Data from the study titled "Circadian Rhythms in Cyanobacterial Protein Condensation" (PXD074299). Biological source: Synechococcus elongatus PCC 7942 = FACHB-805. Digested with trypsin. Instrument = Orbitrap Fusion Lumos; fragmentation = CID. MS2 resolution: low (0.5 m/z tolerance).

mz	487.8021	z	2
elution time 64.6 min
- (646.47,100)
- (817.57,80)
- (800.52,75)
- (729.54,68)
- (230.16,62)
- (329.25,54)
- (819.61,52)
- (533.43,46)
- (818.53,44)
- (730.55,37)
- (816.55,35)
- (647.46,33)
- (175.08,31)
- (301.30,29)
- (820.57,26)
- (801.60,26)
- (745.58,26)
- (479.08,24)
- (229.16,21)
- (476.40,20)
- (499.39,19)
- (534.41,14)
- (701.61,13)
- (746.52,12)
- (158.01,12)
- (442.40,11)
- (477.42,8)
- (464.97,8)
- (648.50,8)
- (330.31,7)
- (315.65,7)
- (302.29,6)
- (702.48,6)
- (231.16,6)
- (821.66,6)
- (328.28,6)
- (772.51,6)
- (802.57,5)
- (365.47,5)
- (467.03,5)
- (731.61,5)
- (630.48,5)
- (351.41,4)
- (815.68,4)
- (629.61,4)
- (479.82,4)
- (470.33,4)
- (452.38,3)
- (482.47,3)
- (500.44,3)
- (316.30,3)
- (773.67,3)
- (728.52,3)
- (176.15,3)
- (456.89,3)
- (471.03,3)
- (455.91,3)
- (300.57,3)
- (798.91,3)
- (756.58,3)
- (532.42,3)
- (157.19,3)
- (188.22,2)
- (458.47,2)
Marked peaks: y(1)+ (175.08); y(4)+ (442.40); y(5)+ (499.39); y(6)+ (646.47); b(1)+ (329.25); b(2)+ (476.40); b(3)+ (533.43); b(4)+ (630.48); b(5)+ (729.54); b(6)+ (800.52); y(1)-H2O+ (157.19); y(2)-NH3+ (229.16); y(3)-NH3+ (328.28); b(2)-H2O+ (458.47); a(1)+ (301.30); p-H2O++ (479.08); b(2)+ iso1 (477.42); y(5)+ iso1 (500.44); b(3)+ iso1 (534.41); y(6)+ iso1 (647.46); b(5)+ iso1 (730.55); b(6)+ iso1 (801.60)
Likeliest peptide: [TMT6plex]-VFGPVAR (near certain)
Modified residues: a TMT 6/10/11-plex tag on the N-terminus | Chemical formula: C43[13C]4H76N11[15N]O10 | Precursor error: -1.6 ppm | Share of listed intensity explained: 56% | Backbone bonds with an ion: 6 of 6 | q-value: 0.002 | Species: Synechococcus elongatus | Precursor neutral mass: 973.590 Da | Order not shown by the fragments: none